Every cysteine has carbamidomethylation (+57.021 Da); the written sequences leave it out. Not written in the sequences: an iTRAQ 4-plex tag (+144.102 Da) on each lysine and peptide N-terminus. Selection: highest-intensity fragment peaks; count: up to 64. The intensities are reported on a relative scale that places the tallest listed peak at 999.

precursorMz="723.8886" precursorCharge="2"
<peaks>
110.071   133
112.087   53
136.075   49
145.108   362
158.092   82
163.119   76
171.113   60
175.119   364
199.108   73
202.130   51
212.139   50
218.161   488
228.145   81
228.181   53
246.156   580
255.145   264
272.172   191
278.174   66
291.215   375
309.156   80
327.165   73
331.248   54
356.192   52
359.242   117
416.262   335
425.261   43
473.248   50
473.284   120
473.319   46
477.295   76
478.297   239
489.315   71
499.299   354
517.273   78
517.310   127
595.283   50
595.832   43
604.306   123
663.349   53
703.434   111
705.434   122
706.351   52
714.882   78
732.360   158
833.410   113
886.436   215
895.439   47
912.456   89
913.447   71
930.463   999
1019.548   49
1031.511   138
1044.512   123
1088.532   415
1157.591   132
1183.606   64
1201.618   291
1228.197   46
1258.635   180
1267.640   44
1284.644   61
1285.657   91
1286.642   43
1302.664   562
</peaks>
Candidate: TLGTPTQSGSTPR, probability 99%
Modified residues: only the fixed ones; Molecular formula: C57[13C]3H103N18[15N]O22; Monoisotopic mass: 1445.7596 Da; Precursor mass error: +2.1 ppm; Cleavages seen: 10 of 12; From protein: Nucleoporin NUP35 (Nup35, Q8R4R6); Residues: 269-281; Species: Mus musculus; Neutral mass: 1445.763 Da; Order not fixed by the main ion series: G9-T11
Fragment annotation: 930.46 -> y(9), 246.16 -> b(1), 218.16 -> a(1), 1088.53 -> y(11), 175.12 -> y(1), 145.11 -> cleaved tag, 499.30 -> b(4)-H2O, 416.26 -> b(3), 1201.62 -> y(12), 255.15 -> y(2)-NH3, 272.17 -> y(2), 732.36 -> y(7), 1031.51 -> y(10), 1157.59 -> b(11)-H2O, 517.31 -> b(4), 604.31 -> y(6), 359.24 -> b(2), 833.41 -> y(8), 912.46 -> y(9)-H2O, 158.09 -> y(1)-NH3, 309.16 -> PTQ-H2O internal, 714.88 -> precursor-H2O^2, 517.27 -> y(5), 327.17 -> PTQ internal, 199.11 -> TP internal, 489.32 -> a(4), 1183.61 -> y(12)-H2O, 171.11 -> LG internal, 331.25 -> a(2), 112.09 -> imm. R-NH3, 356.19 -> y(3)-NH3

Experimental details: Sample origin: Mus musculus. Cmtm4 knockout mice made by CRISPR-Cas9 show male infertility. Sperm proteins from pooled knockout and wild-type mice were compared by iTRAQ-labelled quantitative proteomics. Conditions of this sample: material: sperm; itraq mix: Cmtm4 knockout and wild type. Enzyme used for proteolysis: trypsin. These spectra were measured on Q Exactive.